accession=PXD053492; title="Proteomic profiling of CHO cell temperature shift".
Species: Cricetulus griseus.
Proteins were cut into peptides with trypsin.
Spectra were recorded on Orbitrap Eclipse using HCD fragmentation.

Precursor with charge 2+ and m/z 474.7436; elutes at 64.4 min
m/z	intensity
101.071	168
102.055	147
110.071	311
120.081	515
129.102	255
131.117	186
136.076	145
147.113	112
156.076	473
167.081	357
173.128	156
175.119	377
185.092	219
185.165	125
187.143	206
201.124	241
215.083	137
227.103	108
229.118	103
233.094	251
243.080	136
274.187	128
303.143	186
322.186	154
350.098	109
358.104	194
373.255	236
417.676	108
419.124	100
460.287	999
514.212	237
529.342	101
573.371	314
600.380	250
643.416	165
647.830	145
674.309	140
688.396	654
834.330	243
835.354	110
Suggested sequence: EMDLSVVR, very strong, 99%
Modified residues: none
Chemical formula: C39H69N11O14S
Calculated monoisotopic mass: 947.4746 Da
Backbone bonds with an ion: 6 of 7
Measured neutral mass: 947.473 Da
Residues whose order the peaks leave open: E1-M2
Fragment annotation: a1 (102.055), y1 (175.119), a2 (233.094), b2-H2O (243.080), y2 (274.187), b3-H2O (358.104), y3 (373.255), y4 (460.287), y5 (573.371), y6 (688.396)